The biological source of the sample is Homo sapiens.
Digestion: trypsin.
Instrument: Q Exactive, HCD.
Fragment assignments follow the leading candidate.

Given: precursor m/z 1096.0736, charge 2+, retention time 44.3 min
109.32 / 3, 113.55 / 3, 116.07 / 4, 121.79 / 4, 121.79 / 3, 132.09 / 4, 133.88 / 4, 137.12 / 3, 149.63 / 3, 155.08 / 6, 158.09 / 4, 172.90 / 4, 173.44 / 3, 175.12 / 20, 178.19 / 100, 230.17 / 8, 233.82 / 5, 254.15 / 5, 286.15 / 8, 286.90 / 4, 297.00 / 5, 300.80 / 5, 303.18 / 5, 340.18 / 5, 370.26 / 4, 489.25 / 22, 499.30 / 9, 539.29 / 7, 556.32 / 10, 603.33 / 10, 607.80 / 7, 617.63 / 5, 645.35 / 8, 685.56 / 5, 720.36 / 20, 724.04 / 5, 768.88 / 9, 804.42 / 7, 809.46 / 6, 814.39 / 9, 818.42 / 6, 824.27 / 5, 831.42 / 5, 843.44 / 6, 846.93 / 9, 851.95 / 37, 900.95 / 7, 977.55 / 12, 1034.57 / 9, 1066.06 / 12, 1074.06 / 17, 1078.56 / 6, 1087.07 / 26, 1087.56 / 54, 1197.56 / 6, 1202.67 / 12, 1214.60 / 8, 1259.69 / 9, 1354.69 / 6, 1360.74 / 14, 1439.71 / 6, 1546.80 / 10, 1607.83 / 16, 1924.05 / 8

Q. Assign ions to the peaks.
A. 155.08 -> internal GP; 158.09 -> y1-NH3; 175.12 -> y1; 230.17 -> cleaved tag; 254.15 -> internal GPV; 286.15 -> y3-NH3; 303.18 -> y3; 489.25 -> b3; 499.30 -> y5; 539.29 -> y6-NH3; 556.32 -> y6; 607.80 -> b11^2; 645.35 -> b4; 720.36 -> b14^2; 768.88 -> b15^2; 809.46 -> y9; 814.39 -> b6-NH3; 818.42 -> b16^2; 831.42 -> b6; 843.44 -> y19-NH3^2; 846.93 -> b17^2; 851.95 -> y19^2; 900.95 -> y20-NH3^2; 977.55 -> y11; 1034.57 -> y12; 1087.07 -> parent-H2O^2; 1087.56 -> parent-NH3^2; 1197.56 -> b11-NH3; 1202.67 -> y14; 1214.60 -> b11; 1259.69 -> y15; 1360.74 -> y16; 1439.71 -> b14; 1546.80 -> y18

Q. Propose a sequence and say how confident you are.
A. (tmt)-SGDRGETGPAGPAGPVGPVGAR
Certainty: almost certain
Alternative assignments: nothing close